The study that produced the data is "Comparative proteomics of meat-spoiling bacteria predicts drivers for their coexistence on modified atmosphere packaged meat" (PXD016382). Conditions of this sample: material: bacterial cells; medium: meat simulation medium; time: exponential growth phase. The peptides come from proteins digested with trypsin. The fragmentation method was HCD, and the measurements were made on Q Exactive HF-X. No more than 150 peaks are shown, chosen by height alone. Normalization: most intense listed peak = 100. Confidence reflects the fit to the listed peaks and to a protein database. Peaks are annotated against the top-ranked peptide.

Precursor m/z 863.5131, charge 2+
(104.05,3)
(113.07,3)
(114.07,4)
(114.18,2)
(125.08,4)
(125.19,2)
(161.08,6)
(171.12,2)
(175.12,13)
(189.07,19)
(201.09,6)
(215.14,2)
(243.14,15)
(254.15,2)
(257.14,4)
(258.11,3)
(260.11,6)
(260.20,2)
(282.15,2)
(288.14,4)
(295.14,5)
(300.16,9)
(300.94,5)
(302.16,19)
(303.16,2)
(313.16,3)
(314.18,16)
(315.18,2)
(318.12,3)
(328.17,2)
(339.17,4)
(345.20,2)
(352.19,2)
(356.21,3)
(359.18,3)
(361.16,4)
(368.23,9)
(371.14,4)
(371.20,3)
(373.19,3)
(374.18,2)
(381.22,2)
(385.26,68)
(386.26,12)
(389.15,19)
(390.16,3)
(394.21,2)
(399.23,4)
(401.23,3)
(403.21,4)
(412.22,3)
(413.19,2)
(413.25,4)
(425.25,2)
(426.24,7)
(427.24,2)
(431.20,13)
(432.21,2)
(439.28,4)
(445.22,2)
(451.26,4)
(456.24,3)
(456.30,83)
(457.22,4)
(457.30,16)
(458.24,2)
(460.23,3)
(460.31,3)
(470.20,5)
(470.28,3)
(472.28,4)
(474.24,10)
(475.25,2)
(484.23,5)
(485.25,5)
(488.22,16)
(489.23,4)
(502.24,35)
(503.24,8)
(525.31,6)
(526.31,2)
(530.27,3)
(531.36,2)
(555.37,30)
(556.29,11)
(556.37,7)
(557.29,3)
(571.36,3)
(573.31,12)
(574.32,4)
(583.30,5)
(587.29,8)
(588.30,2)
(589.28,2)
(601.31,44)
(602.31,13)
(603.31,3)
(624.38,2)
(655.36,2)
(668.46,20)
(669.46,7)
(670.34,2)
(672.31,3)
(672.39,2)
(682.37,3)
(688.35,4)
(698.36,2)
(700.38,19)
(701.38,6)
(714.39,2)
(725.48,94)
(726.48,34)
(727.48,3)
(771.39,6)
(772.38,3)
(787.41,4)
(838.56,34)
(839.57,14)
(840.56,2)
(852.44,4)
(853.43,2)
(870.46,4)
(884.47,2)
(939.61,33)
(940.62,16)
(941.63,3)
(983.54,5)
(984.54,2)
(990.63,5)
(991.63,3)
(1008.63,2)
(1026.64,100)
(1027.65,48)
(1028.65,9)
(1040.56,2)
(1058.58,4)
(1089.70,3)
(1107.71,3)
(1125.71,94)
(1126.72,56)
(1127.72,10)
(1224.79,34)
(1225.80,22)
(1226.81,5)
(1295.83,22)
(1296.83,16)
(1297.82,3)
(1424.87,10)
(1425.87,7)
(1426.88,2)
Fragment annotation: 104.05 is imm(M), 161.08 is a2, 171.12 is AV internal, 175.12 is y1, 189.07 is b2, 201.09 is EA internal, 215.14 is TL internal, 243.14 is IE internal, 282.15 is EAV-H2O internal, 300.16 is EAV internal, 302.16 is b3, 303.16 is b3 M+1, 314.18 is IEA internal, 315.18 is IEA internal M+1, 368.23 is y3-NH3, 385.26 is y3, 386.26 is y3 M+1, 399.23 is EAVV internal, 403.21 is a4, 413.19 is b4-H2O, 413.25 is IEAV internal, 431.20 is b4, 432.21 is b4 M+1, 439.28 is y4-NH3, 445.22 is MIEA internal, 456.30 is y4, 457.30 is y4 M+1, 474.24 is a5, 475.25 is a5 M+1, 484.23 is b5-H2O, 502.24 is b5, 503.24 is b5 M+1, 555.37 is y5, 556.37 is y5 M+1, 573.31 is a6, 574.32 is a6 M+1, 583.30 is b6-H2O, 601.31 is b6, 602.31 is b6 M+1, 668.46 is y6, 669.46 is y6 M+1, 682.37 is b7-H2O, 700.38 is b7, 701.38 is b7 M+1, 725.48 is y7, 726.48 is y7 M+1, 727.48 is y7 M+2, 787.41 is b8, 838.56 is y8, 839.57 is y8 M+1, 939.61 is y9, 940.62 is y9 M+1, 983.54 is b10-H2O, 984.54 is b10-H2O M+1, 1008.63 is y10-H2O, 1026.64 is y10, 1027.65 is y10 M+1, 1028.65 is y10 M+2, 1040.56 is b11-H2O, 1058.58 is b11, 1107.71 is y11-H2O, 1125.71 is y11, 1126.72 is y11 M+1, 1127.72 is y11 M+2, 1224.79 is y12, 1225.80 is y12 M+1, 1226.81 is y12 M+2, 1295.83 is y13, 1296.83 is y13 M+1, 1424.87 is y14, 1425.87 is y14 M+1, 1426.88 is y14 M+2
ID: GMIEAVVSTLGLVAPLR, 99%
Modifications: none
Molecular formula: C77H136N20O22S
Precursor error: +14.9 ppm
Matched intensity: 81%
Cleavages seen: 14 of 16
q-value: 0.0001
From protein: Phenylalanine--tRNA ligase beta subunit (pheT, A0A1D2L887)
Residues: 627-643
Observed mass: 1725.012 Da